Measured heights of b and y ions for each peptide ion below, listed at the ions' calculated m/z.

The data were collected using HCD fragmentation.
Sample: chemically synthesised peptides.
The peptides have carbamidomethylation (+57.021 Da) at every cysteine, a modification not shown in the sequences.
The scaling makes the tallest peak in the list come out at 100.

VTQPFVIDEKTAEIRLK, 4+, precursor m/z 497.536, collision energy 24
201.123 18 b2
265.195 4 y4++
329.182 3 b3
363.221 3 y9+++
401.563 2 y10+++
415.758 2 y7++
439.258 7 y11+++
472.280 2 y12+++
521.303 4 y13+++
544.327 7 y9++
553.654 100 y14+++
573.303 3 b5
596.340 11 y15+++
601.841 13 y10++
630.023 8 y16+++
658.383 17 y11++
672.372 2 b6
707.917 8 y12++
781.451 4 y13++
829.977 17 y14++

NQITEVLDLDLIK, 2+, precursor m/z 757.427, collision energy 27
147.113 5 y1
243.109 100 b2
260.197 3 y2
356.193 41 b3
373.281 4 y3
457.241 10 b4
488.308 6 y4
586.283 4 b5
601.392 8 y5
685.352 5 b6
700.406 1 y12++
716.419 15 y6
798.436 2 b7
829.503 25 y7
928.571 21 y8
1057.614 19 y9
1158.662 69 y10
1271.746 39 y11

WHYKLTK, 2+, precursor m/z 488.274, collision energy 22
147.113 15 y1
248.160 10 y2
324.146 80 b2
361.245 6 y3
395.235 60 y6++
415.221 4 b6++
487.209 10 b3
489.340 10 y4
615.304 3 b4
652.403 100 y5
728.388 6 b5
789.462 23 y6
829.436 13 b6

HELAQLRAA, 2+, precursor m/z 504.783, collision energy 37
161.092 3 y2
267.109 51 b2
317.193 4 y3
380.193 6 b3
424.741 3 b7++
430.277 6 y4
451.230 4 b4
460.259 2 b8++
558.336 11 y5
579.289 4 b5
629.373 38 y6
692.373 2 b6
742.457 100 y7
871.500 84 y8

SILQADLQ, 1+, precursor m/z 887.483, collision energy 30
147.076 100 y1
201.123 49 b2
260.160 12 y2
314.207 30 b3
442.266 23 b4
446.225 12 y4
513.303 22 b5
574.283 9 y5
628.330 22 b6
687.367 8 y6
741.414 7 b7